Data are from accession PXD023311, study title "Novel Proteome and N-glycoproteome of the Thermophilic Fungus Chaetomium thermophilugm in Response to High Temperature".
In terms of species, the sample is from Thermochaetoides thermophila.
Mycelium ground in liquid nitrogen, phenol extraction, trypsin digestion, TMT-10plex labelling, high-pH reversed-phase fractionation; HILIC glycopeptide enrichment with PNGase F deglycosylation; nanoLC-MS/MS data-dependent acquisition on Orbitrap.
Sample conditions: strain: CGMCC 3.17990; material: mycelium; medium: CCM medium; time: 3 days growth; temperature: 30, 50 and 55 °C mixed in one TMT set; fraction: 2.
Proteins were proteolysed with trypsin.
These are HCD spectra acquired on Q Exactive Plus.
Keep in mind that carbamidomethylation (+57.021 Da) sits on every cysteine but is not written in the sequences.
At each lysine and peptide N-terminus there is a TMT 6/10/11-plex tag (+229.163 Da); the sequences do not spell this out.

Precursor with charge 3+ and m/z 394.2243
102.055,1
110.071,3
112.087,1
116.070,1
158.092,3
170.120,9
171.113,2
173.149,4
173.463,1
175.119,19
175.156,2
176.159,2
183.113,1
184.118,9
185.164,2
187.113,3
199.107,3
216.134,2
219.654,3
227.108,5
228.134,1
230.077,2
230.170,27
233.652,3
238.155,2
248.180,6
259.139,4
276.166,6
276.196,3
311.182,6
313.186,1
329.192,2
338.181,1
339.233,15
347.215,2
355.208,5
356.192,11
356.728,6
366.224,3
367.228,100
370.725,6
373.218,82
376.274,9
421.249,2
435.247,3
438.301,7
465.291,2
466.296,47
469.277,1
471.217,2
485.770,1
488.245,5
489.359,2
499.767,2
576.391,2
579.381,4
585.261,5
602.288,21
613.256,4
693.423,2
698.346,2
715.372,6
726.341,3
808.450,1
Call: HVLNDPTR, probability 99%
Theoretical neutral mass: 1179.6563 Da
Explained intensity: 80%
Cleavages seen: 7 of 7
Taxon: Chaetomium thermophilum
Fragment ions:
367.228 → b1
373.218 → y3
466.296 → b2
230.170 → tag ion
602.288 → y5
175.119 → y1
339.233 → a1
356.192 → y3-NH3
184.118 → b1 2+
438.301 → a2
715.372 → y6
276.166 → y2
488.245 → y4
585.261 → y5-NH3
355.208 → y3-H2O
579.381 → b3
259.139 → y2-NH3
187.113 → y3 2+
110.071 → imm(H)
233.652 → b2 2+
158.092 → y1-NH3
199.107 → int(PT)
471.217 → y4-NH3
698.346 → y6-NH3
171.113 → int(PT-CO)
693.423 → b4
230.077 → int(ND)
347.215 → b4 2+
112.087 → imm(R-NH3)
228.134 → int(LN)
808.450 → b5